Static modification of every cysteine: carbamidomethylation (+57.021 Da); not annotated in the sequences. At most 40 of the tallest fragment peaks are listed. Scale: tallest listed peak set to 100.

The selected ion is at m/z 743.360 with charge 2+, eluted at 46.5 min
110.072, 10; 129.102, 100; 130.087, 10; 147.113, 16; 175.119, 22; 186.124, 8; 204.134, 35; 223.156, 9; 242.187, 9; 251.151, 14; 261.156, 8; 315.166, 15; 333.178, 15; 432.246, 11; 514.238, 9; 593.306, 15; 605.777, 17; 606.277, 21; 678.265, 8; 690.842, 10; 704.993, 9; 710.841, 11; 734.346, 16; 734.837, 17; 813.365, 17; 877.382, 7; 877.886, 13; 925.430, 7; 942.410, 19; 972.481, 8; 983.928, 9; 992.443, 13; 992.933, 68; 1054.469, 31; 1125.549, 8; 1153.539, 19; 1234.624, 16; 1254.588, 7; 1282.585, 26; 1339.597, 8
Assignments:
m/z 129.10: y1-H2O
m/z 204.13: y2
m/z 1054.47: b9
m/z 1282.59: b11
m/z 1153.54: b10
m/z 147.11: y1
m/z 593.31: y10++
m/z 333.18: y3
m/z 315.17: y3-H2O
m/z 432.25: y4
m/z 130.09: y1-NH3
m/z 514.24: b5
m/z 186.12: y2-H2O
m/z 1125.55: a10
m/z 972.48: y8
m/z 1339.60: b12
m/z 925.43: b8
m/z 1254.59: a11
Rank 1: GQDGRPQWEVEGK (99%)
Mods: none
Chemical formula: C63H96N20O22
Monoisotopic mass: 1484.7008 Da
Matched intensity: 50%
Cleavages seen: 7 of 12
Source protein: Nuclear factor of activated T-cells, cytoplasmic 3 (NFATC3, Q12968)
Position in protein: 637-649
Species: Homo sapiens
Measured neutral mass: 1484.705 Da

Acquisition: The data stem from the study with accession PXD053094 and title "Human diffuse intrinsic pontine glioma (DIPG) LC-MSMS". The biological material was derived from Homo sapiens. Conditions of this sample: material: anti-Flag immunoprecipitate from whole-cell lysate; extract: Flag affinity pull-down, SDS-PAGE gel bands. The digestion used trypsin. Spectra were recorded on Q Exactive HF using HCD fragmentation.